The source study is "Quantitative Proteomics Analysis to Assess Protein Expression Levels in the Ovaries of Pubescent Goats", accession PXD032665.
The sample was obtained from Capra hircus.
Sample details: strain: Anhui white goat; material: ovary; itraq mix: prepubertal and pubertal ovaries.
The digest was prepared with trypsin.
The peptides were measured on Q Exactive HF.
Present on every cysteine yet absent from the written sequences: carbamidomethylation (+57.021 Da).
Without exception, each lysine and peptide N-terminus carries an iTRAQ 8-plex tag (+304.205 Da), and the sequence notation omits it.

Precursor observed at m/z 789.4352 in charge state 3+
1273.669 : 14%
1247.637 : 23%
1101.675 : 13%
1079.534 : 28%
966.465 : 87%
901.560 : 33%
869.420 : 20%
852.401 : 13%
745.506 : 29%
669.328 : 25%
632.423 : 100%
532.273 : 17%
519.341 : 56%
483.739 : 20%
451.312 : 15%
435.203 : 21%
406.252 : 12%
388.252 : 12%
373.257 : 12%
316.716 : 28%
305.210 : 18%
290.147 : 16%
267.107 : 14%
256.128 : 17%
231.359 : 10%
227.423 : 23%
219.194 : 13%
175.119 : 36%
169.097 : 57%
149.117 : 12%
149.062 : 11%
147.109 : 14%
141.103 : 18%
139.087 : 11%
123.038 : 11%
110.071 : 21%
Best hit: TLLISSLSPALPAEHLEDR, probability 90%
Formula: C98[13C]7H176N27[15N]O33; Mass error: -13.6 ppm; Share of listed intensity explained: 77%; Backbone bonds with an ion: 11 of 18; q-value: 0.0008; Order not fixed by the main ion series: T1-L2, S5-S8, P9-A10, A13-E14, L16-E17
Identified fragments: 110.07 imm H; 141.10 int(PA-CO); 169.10 int(PA); 175.12 y1; 256.13 int(SPA); 267.11 int(EH); 290.15 y2; 305.21 whole tag; 435.20 y7++; 483.74 y8++; 519.34 b2; 532.27 y4; 632.42 b3; 669.33 y5; 745.51 b4; 852.40 y7-NH3; 869.42 y7; 901.56 b6-H2O; 966.47 y8; 1079.53 y9; 1101.68 b8-H2O; 1247.64 y11